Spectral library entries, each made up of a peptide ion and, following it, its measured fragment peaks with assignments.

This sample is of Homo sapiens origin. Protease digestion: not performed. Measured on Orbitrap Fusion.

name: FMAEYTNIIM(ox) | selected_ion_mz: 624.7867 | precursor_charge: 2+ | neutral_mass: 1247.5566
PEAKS
89.333/0.04
92.262/0.04
92.880/0.03
101.396/0.04
102.055/0.04 Imm-E
103.477/0.04
104.251/0.03
104.434/0.04
120.081/0.14 Imm-F
120.519/0.04
129.103/0.05
131.052/0.05
131.092/0.05
136.076/0.13 Imm-Y
138.738/0.07
143.118/0.05
149.027/0.07
149.803/0.06
165.576/0.06
166.053/1.00 y1
173.486/0.34
175.495/0.08
175.696/0.06
203.118/0.18
204.334/0.07
207.746/0.06
216.098/0.14 internal-TN
225.042/0.07
225.524/0.07
239.095/0.16
251.121/0.24 a2
266.652/0.07
279.118/0.12 b2
279.137/0.42 y2
295.102/0.08
329.182/0.08 internal-TNI
333.024/0.08
367.728/0.08
369.122/0.10
404.984/0.11
445.142/0.10
479.197/0.12 b4
481.318/0.09
492.243/0.08 internal-YTNI
542.264/0.10
607.308/0.13 y5
848.297/0.11
899.422/0.12 y7
950.188/0.13
953.415/0.13 b8-NH3
970.441/0.45 b8
971.432/0.22
1083.518/0.82 b9
1094.789/0.14
1168.540/0.62
ID confidence: 99%

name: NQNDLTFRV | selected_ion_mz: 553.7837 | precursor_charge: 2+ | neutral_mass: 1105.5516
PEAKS
84.044/0.02 Imm-Q-NH3
84.081/0.02
86.097/0.05 Imm-L/I
87.056/0.04 a1
88.040/0.03 Imm-D
118.087/0.02 y1
120.081/0.03 Imm-F
129.103/0.02
132.077/0.04
136.076/0.09
173.481/0.02
226.084/0.03 b2-NH3
243.111/0.04 b2
249.162/0.01
274.189/0.02 y2
281.151/0.02
417.106/0.02
421.259/0.04 y3
513.746/0.01
522.308/0.08 y4
536.324/0.02
536.763/0.01
545.276/0.02 p-NH3++
635.393/0.07 y5
651.353/0.01
750.421/0.07 y6
825.384/0.06
829.482/0.04
847.436/0.01 y7-NH3
864.464/0.19 y7
974.503/0.02
988.450/0.04
989.482/0.02 b8
1002.509/0.07
1054.501/0.02
1071.516/0.04
1088.541/0.04
1106.569/1.00 p
1211.710/0.03
1310.778/0.04
1399.829/0.06
1401.833/0.03
ID confidence: 99%